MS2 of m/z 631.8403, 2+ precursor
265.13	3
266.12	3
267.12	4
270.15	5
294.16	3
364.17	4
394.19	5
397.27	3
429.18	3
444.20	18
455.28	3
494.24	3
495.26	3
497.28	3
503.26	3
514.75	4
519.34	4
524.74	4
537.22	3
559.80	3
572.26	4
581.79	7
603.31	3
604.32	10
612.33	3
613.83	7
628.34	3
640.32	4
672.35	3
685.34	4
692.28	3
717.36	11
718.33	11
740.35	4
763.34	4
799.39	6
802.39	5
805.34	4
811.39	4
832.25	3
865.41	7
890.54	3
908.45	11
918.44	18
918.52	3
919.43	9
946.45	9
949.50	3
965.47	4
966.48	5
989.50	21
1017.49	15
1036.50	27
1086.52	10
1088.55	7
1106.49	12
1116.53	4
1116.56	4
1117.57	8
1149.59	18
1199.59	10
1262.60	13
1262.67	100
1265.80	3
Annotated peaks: 717.36: b8 | 740.35: y7 | 811.39: y8 | 908.45: y9 | 918.44: b10 | 965.47: y10 | 989.50: a11 | 1017.49: b11 | 1036.50: y11 | 1116.56: b12 | 1149.59: y12 | 1262.67: precursor
Putative peptide: ILAGPAGDSNVVK and a sodium ion in place of a proton (+21.982 Da), position not fixed by the fragments (confidence 0.90)
Protein: von Willebrand factor (VWF, P04275)
Location: 1838-1850
Neutral mass: 1261.666 Da

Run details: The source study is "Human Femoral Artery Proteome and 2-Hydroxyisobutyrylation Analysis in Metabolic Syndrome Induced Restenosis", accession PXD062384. Source species: Homo sapiens. Protein cleavage by trypsin. Acquisition was done on timsTOF Pro. Charge deconvolution was applied to those fragments whose charge was readable.